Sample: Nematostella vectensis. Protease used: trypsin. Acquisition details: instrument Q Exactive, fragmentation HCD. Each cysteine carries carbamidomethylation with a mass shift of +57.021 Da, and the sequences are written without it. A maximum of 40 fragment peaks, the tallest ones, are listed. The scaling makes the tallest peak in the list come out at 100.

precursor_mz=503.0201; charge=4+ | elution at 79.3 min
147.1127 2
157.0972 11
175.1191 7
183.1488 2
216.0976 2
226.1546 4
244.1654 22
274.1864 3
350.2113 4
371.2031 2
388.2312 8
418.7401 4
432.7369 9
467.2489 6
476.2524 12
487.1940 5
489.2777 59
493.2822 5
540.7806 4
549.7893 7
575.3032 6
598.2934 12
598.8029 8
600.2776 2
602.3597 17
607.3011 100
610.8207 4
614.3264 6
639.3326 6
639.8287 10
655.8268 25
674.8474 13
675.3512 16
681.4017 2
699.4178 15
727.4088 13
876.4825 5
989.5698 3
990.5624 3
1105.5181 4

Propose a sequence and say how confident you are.
DRGSVVLHSFDPPITNVR
Confidence: 99%

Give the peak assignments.
175.1191 = y1 +R | 274.1864 = y2 +V | 388.2312 = y3 +N | 489.2777 = y4 +T | 602.3597 = y5 +I | 699.4178 = y6 +P | 350.2113 = y6²⁺ | 614.3264 = b6 | 727.4088 = b7 +L | 432.7369 = b8²⁺ +H | 476.2524 = b9²⁺ +S | 549.7893 = b10²⁺ +F | 607.3011 = b11²⁺ +D | 655.8268 = b12²⁺ +P | 371.2031 = y3-NH3 | 681.4017 = y6-H2O | 467.2489 = b9-H2O²⁺ | 540.7806 = b10-H2O²⁺ | 598.2934 = b11-H2O²⁺ | 216.0976 = TN internal | 487.1940 = HSFD internal

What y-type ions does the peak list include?
y1, y2, y3, y4, y5 and y6.

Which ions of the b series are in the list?
b6, b7, b8, b9, b10, b11 and b12.

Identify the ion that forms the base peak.
m/z 607.3011 is b11²⁺: the first 11 residues (DRGSVVLHSFD), charge 2+.

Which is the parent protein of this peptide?
Uncharacterized protein (NEMVEDRAFT_v1g247592, A7SV43), residues 1081 to 1098 (shared; other genes: 1).